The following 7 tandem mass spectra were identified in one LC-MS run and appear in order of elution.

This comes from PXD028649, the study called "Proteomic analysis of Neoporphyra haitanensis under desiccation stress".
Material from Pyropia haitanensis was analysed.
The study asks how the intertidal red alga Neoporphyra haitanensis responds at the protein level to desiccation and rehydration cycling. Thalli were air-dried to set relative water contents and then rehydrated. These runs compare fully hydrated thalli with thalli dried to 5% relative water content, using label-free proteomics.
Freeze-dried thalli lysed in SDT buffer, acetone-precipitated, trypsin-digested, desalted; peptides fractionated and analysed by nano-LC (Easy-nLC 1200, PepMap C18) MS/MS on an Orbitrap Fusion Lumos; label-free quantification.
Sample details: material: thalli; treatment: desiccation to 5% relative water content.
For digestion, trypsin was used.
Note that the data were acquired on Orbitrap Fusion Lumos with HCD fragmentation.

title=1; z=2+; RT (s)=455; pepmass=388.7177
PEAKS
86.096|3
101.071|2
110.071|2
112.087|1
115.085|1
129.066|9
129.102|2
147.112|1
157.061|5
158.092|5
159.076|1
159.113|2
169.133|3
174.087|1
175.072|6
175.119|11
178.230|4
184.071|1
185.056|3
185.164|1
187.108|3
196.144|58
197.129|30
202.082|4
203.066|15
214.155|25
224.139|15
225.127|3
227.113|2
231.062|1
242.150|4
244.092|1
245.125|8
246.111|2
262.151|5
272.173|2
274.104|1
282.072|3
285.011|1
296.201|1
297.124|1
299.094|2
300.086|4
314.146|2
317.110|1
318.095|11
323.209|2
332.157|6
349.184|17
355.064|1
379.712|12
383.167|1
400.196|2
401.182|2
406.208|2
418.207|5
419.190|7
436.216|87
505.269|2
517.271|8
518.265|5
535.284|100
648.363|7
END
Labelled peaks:
y1: 175.119
y2: 262.151
y3: 349.184
y4: 436.216
y5: 535.284
y6: 648.363
b2: 242.150
y1-NH3: 158.092
y2-NH3: 245.125
y3-NH3: 332.157
y4-H2O: 418.207
y4-NH3: 419.190
y5-H2O: 517.271
b2-H2O: 224.139
b3-H2O: 323.209
a1: 101.071
a2: 214.155
precursor-H2O²⁺: 379.712
internal SS-H2O: 157.061
internal VS-CO: 159.113
internal SS: 175.072
internal VS: 187.108
Imm-L/I: 86.096
Imm-R-NH3: 112.087
Putative peptide: QIVSSSR (confident)

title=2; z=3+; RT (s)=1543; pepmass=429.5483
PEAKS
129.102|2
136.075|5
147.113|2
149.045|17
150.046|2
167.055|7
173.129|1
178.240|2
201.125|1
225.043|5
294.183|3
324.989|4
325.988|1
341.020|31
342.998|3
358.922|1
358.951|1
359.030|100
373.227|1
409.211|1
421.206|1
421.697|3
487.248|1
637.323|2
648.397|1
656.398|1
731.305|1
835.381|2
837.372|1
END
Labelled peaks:
y1: 147.113
y2: 294.183
y3: 409.211
y5: 637.323
y1-H2O: 129.102
Imm-Y: 136.075
Putative peptide: KADATYDLDFK (fairly confident)

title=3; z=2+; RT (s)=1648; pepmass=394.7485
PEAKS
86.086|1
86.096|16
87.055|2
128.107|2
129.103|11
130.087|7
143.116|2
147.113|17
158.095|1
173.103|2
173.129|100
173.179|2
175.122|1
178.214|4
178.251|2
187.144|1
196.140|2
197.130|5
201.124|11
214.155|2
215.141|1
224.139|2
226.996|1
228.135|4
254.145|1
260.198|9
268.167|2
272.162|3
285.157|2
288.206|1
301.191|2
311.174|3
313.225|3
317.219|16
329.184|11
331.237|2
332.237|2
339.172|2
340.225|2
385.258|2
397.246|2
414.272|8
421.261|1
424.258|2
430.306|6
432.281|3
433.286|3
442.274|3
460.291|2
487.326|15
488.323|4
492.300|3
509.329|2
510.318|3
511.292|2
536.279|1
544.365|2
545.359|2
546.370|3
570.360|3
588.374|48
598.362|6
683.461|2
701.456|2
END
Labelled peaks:
y1: 147.113
y2: 260.198
y3: 317.219
y4: 430.306
y5: 487.326
y6: 588.374
y7: 701.456
b2: 201.124
y1-H2O: 129.103
y1-NH3: 130.087
y6-H2O: 570.360
b6-H2O: 511.292
a2: 173.129
internal LT-CO: 187.144
internal LT-H2O: 197.130
internal LT: 215.141
internal GLG: 228.135
internal LTG: 272.162
internal TGLG: 329.184
Imm-L/I: 86.096
Putative peptide: SLTGLGLK (confident)

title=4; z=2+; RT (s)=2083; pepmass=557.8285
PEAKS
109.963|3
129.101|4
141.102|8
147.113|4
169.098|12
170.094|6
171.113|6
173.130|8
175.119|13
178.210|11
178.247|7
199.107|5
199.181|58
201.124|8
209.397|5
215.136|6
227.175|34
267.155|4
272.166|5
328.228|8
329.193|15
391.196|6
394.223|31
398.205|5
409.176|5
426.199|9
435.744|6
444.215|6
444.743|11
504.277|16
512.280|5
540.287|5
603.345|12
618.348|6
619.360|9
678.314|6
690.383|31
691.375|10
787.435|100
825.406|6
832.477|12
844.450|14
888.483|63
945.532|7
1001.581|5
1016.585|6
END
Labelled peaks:
y1: 175.119
y3: 391.196
y4: 504.277
y5: 603.345
y6: 690.383
y7: 787.435
y7²⁺: 394.223
y8: 888.483
y8²⁺: 444.743
y9: 1001.581
b2: 227.175
b3: 328.228
y8-H2O²⁺: 435.744
a2: 199.181
internal TP-CO: 171.113
internal LS-CO: 173.130
internal TP: 199.107
internal LS: 201.124
Putative peptide: LITPSVLSER (confident)

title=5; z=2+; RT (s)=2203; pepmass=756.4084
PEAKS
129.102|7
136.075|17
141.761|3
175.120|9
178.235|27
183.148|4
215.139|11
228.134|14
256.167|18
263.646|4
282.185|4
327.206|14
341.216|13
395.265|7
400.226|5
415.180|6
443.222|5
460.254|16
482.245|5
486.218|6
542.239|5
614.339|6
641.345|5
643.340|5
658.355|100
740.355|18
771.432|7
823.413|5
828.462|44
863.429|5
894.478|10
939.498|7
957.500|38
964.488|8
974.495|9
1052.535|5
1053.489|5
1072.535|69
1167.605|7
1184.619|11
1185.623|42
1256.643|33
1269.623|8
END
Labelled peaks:
y1: 175.120
y4: 460.254
y6: 658.355
y7: 771.432
y8: 828.462
y9: 957.500
y10: 1072.535
y11: 1185.623
y12: 1256.643
b3: 256.167
b4: 327.206
y4-NH3: 443.222
y9-H2O: 939.498
y11-H2O: 1167.605
a2: 129.102
internal GVA: 228.134
Putative peptide: VGVALDEGLPTPTSR (confident)

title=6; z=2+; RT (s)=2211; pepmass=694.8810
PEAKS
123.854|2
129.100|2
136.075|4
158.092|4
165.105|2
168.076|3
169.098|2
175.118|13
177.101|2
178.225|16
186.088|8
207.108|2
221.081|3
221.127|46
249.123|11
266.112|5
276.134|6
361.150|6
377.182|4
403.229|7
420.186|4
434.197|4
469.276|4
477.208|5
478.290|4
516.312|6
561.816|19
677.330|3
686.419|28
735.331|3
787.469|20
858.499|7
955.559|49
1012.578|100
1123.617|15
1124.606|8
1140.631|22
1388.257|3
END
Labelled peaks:
y1: 175.118
y3: 403.229
y4: 516.312
y6: 686.419
y7: 787.469
y8: 858.499
y9: 955.559
y9²⁺: 478.290
y10: 1012.578
y11: 1140.631
b2: 249.123
b3: 377.182
b4: 434.197
y1-NH3: 158.092
y9-H2O²⁺: 469.276
y11-NH3: 1123.617
y11-H2O²⁺: 561.816
a2: 221.127
internal PA: 169.098
internal QG: 186.088
internal FQ: 276.134
Putative peptide: TFQGPATGLIVER (confident)

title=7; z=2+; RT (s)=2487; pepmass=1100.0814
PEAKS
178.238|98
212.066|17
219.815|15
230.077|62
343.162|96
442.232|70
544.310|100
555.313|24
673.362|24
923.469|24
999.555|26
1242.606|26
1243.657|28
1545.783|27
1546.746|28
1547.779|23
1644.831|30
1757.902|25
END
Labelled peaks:
y5: 544.310
y6: 673.362
y9: 999.555
y15: 1545.783
y16: 1644.831
y17: 1757.902
b2: 230.077
b3: 343.162
b4: 442.232
b5: 555.313
b2-H2O: 212.066
Putative peptide: DNIVIVSSESGVVQVEPSNVK (fairly confident)